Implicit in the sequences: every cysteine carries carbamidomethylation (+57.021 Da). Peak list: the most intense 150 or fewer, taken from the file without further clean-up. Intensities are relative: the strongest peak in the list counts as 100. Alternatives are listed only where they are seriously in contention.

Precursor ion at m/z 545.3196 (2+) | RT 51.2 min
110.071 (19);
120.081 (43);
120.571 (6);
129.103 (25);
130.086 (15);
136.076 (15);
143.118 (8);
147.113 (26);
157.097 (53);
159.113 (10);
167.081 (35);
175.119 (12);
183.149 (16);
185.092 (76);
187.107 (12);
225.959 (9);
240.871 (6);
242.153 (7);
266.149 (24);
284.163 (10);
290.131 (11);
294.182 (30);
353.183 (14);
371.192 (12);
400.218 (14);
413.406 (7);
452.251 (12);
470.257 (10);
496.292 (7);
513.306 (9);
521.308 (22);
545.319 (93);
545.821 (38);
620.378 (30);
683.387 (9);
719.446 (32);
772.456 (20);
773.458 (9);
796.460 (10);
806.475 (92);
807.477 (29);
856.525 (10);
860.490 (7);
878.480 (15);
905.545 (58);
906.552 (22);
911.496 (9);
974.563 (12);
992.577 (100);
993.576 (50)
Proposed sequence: PSVSVVNIFK (very strong, 99%)
Modifications: none
Theoretical neutral mass: 1088.6230 Da
Error: +1.5 ppm
Cleavages seen: 8 of 9
Assignments: 120.081 [imm F] | 129.103 [y1-H2O] | 130.086 [y1-NH3] | 147.113 [y1] | 157.097 [a2] | 159.113 [internal SV-CO] | 167.081 [b2-H2O] | 185.092 [b2] | 187.107 [internal SV] | 266.149 [b3-H2O] | 284.163 [b3] | 294.182 [y2] | 353.183 [b4-H2O] | 371.192 [b4] | 400.218 [internal SVVN] | 452.251 [b5-H2O] | 470.257 [b5] | 521.308 [y4] | 545.319 [precursor++] | 545.821 [precursor++ isotope] | 620.378 [y5] | 719.446 [y6] | 796.460 [b8] | 806.475 [y7] | 807.477 [y7 isotope] | 905.545 [y8] | 906.552 [y8 isotope] | 974.563 [y9-H2O] | 992.577 [y9] | 993.576 [y9 isotope]

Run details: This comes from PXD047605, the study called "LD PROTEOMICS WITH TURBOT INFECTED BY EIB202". In terms of species, the sample is from Scophthalmus maximus. Sample conditions: material: liver lipid droplets; time: 48 hours post-injection; treatment: PBS injection (control). For digestion, trypsin was used. The instrument was Q Exactive HF, and the fragmentation method was HCD.